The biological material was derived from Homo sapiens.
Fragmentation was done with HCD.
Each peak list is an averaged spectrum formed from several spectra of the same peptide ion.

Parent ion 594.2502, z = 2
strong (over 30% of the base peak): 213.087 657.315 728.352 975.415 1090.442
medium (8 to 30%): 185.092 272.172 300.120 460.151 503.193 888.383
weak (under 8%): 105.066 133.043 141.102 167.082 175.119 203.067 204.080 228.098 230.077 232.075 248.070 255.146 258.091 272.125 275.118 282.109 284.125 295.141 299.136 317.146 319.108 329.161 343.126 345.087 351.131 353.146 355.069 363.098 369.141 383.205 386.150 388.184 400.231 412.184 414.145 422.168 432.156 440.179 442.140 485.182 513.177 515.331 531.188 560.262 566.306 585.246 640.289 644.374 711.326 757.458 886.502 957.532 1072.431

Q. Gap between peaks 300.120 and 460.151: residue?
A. Here the gap is 160.031, a match for cysteine (C) with carbamidomethylation with its residue mass of 160.031.

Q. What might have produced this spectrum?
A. PDSC(cam)APC(cam)QPR
Probability correct: 0.99

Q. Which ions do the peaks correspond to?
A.
* 175.119 = y(1)
* 272.172 = y(2)
* 400.231 = y(3)
* 560.262 = y(4)
* 657.315 = y(5)
* 329.161 = y(5)++
* 728.352 = y(6)
* 888.383 = y(7)
* 975.415 = y(8)
* 1090.442 = y(9)
* 213.087 = b(2)
* 300.120 = b(3)
* 460.151 = b(4)
* 531.188 = b(5)
* 255.146 = y(2)-NH3
* 383.205 = y(3)-NH3
* 640.289 = y(5)-NH3
* 711.326 = y(6)-NH3
* 1072.431 = y(9)-H2O
* 282.109 = b(3)-H2O
* 442.140 = b(4)-H2O
* 513.177 = b(5)-H2O
* 185.092 = a(2)
* 272.125 = a(3)
* 432.156 = a(4)
* 503.193 = a(5)
* 585.246 = p-H2O++
* 203.067 = int(DS)
* 204.080 = int(C(cam)A-CO)
* 232.075 = int(C(cam)A)
* 248.070 = int(SC(cam))
* 258.091 = int(PC(cam))
* 319.108 = int(SC(cam)A)
* 345.087 = int(DSC(cam)-H2O)
* 363.098 = int(DSC(cam))
* 386.150 = int(PC(cam)Q)
* 133.043 = immonium C(cam)

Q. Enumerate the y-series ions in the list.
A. y1, y2, y3, y4, y5, y6, y7, y8 and y9.

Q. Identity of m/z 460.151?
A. The m/z 460.151 peak is b(4), meaning the first 4 residues (PDSC), charge 1+.

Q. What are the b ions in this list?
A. b2, b3, b4 and b5.